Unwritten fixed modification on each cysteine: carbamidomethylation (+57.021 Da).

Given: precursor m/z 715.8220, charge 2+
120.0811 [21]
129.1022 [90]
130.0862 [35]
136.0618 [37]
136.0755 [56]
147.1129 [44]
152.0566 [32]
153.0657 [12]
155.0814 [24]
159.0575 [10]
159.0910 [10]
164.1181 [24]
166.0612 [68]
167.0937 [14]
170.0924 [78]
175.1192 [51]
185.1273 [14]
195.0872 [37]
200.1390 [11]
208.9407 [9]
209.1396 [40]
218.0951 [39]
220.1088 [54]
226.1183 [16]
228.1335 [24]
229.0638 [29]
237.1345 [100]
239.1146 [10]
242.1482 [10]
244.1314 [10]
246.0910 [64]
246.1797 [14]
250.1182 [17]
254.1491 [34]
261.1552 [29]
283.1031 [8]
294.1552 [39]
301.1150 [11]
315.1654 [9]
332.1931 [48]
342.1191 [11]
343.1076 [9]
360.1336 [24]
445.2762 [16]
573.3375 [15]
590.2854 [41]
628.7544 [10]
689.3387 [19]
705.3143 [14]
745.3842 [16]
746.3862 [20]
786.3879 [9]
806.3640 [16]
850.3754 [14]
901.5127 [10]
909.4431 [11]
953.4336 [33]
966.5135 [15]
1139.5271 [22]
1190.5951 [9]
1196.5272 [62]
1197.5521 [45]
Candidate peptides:
  NMNYYGDGAIANK (0.99)
Chemical formula: C61H91N17O21S | Theoretical neutral mass: 1429.6296 Da | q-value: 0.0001 | Precursor neutral mass: 1429.629 Da | Stretches of unproven order: N1-M2, G6-D7, G8-A9
Marked peaks:
| m/z | ion |
|---|---|
| 147.1129 | y1 |
| 261.1552 | y2 |
| 332.1931 | y3 |
| 445.2762 | y4 |
| 573.3375 | y6 |
| 745.3842 | y8 |
| 246.0910 | b2 |
| 360.1336 | b3 |
| 129.1022 | y1-H2O |
| 130.0862 | y1-NH3 |
| 244.1314 | y2-NH3 |
| 315.1654 | y3-NH3 |
| 229.0638 | b2-NH3 |
| 342.1191 | b3-H2O |
| 343.1076 | b3-NH3 |
| 218.0951 | a2 |
| 242.1482 | int. GAI |
| 301.1150 | int. GDGA |
| 136.0755 | Y immonium |

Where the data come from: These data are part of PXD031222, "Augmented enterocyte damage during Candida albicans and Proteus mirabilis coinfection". Species listed for the study: Candida albicans and Proteus mirabilis HI4320. Sample details: strain: HI4320; medium: KBM cell culture medium; treatment: none (unconditioned medium); time: 5 h. The sample was digested using trypsin. Instrument | Q Exactive HF.